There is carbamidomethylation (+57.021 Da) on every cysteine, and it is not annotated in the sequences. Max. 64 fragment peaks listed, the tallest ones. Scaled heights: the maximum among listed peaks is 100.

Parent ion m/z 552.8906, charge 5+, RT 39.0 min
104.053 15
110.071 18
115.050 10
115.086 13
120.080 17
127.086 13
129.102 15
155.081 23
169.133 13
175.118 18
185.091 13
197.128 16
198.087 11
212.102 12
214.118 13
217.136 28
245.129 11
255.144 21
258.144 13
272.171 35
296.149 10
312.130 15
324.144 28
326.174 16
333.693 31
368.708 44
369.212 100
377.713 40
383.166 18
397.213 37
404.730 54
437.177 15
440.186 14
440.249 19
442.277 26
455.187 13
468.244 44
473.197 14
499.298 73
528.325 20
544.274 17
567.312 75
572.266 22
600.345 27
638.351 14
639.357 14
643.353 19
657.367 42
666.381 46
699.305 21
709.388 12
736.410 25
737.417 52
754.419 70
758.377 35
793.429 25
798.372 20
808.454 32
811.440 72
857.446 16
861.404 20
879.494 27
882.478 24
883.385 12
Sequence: PVEAAVVAAAVPSSGSGVGGGGTAGPGTGGLPR
Confidence: 99%
Alternative assignments: none found
Molecular formula: C117H194N36O41
Calculated mass: 2759.4202 Da
Intensity explained: 59%
Cleavages seen: 17 of 32
From protein: Mitochondrial import receptor subunit TOM70 (TOMM70, O94826)
Location: 6-38
Organism: Homo sapiens
Ion assignments: {"int. GG": 115.050, "int. GP-CO": 127.086, "int. GP": 155.081, "a2": 169.133, "y1": 175.118, "int. PS": 185.091, "b2": 197.128, "int. GPG": 212.102, "int. AAA": 214.118, "y2-NH3": 255.144, "y2": 272.171, "b3": 326.174, "y8-H2O^2+": 368.708, "y8^2+": 377.713, "a5": 440.249, "y4": 442.277, "b5": 468.244, "int. PSSGSG": 473.197, "y5": 499.298, "b6": 567.312, "y6": 600.345, "y7-H2O": 639.357, "y7": 657.367, "b7": 666.381, "y8-H2O": 736.410, "b8": 737.417, "y8": 754.419, "y9-H2O": 793.429, "b9": 808.454, "y9": 811.440, "b10": 879.494, "y10": 882.478}

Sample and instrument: Species of origin: Homo sapiens. Sample details: run type: fraction series; strain: HCCLM3; material: cells; health: hepatocellular carcinoma; method: Q Exactive, data-dependent LC-MS/MS. MS2 fragmentation method: HCD.